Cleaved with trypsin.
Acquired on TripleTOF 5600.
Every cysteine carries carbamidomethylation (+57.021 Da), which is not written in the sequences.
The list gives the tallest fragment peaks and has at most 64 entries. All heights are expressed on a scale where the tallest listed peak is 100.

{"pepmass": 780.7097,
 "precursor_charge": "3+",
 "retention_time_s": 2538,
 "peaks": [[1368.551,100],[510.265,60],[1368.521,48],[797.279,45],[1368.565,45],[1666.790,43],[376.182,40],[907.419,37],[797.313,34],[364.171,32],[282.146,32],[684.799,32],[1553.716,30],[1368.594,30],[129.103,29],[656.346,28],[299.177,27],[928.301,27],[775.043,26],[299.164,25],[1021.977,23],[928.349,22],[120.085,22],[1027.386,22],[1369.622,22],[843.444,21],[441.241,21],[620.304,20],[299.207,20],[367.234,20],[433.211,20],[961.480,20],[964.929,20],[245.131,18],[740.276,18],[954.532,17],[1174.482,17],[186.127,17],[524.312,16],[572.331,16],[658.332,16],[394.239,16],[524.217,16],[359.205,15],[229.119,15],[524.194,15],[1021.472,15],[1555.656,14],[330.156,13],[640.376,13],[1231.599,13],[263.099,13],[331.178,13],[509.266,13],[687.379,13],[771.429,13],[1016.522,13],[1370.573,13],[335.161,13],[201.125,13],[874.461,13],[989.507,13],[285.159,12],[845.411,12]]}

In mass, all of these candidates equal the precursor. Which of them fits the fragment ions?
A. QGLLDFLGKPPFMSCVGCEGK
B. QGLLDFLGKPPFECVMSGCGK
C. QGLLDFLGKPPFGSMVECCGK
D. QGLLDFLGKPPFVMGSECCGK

QGLLDFLGKPPFVMGSECCGK, option D. How many b and y ions match? 10 for A, 11 for B, 12 for C and 15 for D.

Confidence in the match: high
Fragment annotation: 364.171 y3 +CGK, 524.194 y4 +C, 740.276 y6 +SE, 797.279 y7 +G, 928.349 y8 +M, 1027.386 y9 +V, 1174.482 y10 +F, 1368.565 y12 +PP, 684.799 y12++, 1553.716 y14 +GK, 1666.790 y15 +L, 907.419 y16++ +F, 964.929 y17++ +D, 1021.472 y18++ +L, 299.177 b3 +QGL, 129.103 y1-H2O, 186.127 y2-H2O, 282.146 b3-NH3, 394.239 b4-H2O, 509.266 b5-H2O, 510.265 b5-NH3, 656.346 b6-H2O, 954.532 b9-H2O, 775.043 precursor-NH3+++, 201.125 int(LD-CO), 229.119 int(LD), 245.131 int(PF), 299.207 int(LGK), 433.211 int(DFLG), 1021.977 y18++ isotope